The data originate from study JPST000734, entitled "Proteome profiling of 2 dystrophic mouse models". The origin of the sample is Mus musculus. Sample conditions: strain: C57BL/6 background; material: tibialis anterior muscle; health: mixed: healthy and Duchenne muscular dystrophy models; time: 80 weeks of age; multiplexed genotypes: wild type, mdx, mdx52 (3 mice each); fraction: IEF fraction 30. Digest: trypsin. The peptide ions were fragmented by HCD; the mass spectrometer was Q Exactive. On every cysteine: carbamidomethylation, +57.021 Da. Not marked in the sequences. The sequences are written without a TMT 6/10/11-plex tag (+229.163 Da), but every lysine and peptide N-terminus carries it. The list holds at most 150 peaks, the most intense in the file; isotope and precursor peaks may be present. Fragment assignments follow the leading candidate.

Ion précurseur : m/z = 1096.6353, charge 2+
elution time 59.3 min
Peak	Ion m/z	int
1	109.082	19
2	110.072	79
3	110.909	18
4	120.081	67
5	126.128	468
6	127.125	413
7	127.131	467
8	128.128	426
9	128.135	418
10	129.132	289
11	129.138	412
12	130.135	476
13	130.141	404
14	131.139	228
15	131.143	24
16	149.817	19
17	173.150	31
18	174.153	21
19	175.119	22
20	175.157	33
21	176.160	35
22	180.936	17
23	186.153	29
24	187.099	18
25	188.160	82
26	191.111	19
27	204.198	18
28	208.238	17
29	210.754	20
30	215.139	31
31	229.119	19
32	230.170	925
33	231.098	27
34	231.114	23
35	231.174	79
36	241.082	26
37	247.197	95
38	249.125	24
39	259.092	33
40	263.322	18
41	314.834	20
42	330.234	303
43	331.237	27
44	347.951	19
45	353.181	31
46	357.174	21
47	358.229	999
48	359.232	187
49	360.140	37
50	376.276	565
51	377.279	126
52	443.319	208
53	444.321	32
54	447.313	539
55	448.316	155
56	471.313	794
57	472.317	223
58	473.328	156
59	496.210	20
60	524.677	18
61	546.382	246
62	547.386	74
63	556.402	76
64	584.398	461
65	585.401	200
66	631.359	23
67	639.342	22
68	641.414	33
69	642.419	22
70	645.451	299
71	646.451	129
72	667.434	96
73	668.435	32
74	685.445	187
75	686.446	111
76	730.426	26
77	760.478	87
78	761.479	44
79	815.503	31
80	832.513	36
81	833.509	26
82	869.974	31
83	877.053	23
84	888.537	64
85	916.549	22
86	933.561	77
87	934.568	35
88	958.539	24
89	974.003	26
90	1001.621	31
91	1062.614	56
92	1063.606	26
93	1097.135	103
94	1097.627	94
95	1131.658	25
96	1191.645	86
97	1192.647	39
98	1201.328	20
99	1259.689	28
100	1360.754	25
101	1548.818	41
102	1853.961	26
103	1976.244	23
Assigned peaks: y1 +K (376.28); y2 +A (447.31); y3 +V (546.38); y4 +V (645.45); y5 +D (760.48); y6 +Q (888.54); y7 +L (1001.62); y10 +TQ[+0.9840]E (1360.75); b1 +Q (358.23); b2 +L (471.31); b3 +I (584.40); b4 +T (685.45); b5 +F (832.51); b6 +T (933.56); b7 +Q[+0.9840] (1062.61); b8 +E (1191.65); b4-H2O (667.43); a1 (330.23); a2 (443.32); a3 (556.40); int IT (215.14); int TQ[+0.9840] (231.10); int TF-H2O (231.11); int Q[+0.9840]E-H2O (241.08); int TF (249.13); int Q[+0.9840]E (259.09); int TQ[+0.9840]E (360.14); immonium F (120.08); whole tag (230.17); reporter (126.13); reporter (127.13); reporter (127.13); reporter (128.13); reporter (128.14); reporter (129.13); reporter (129.14); reporter (130.14); reporter (130.14); reporter (131.14); reporter (131.14); whole tag iso1 (231.17); a1 iso1 (331.24); b1 iso1 (359.23); y1 iso1 (377.28); a2 iso1 (444.32); y2 iso1 (448.32); b2 iso1 (472.32); y3 iso1 (547.39); b3 iso1 (585.40); y4 iso1 (646.45); b4-H2O iso1 (668.44); b4 iso1 (686.45); y5 iso1 (761.48); b5 iso1 (833.51); b6 iso1 (934.57); b8 iso1 (1192.65)
Leading candidate: QLITFTQ[+0.9840]ELQDVVAK
Estimated confidence: 98%
Monoisotopic mass: 2191.2506 Da
Intensity explained: 88%
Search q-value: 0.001
Protein: Titin (Ttn, A2ASS6)
Measured neutral mass: 2191.256 Da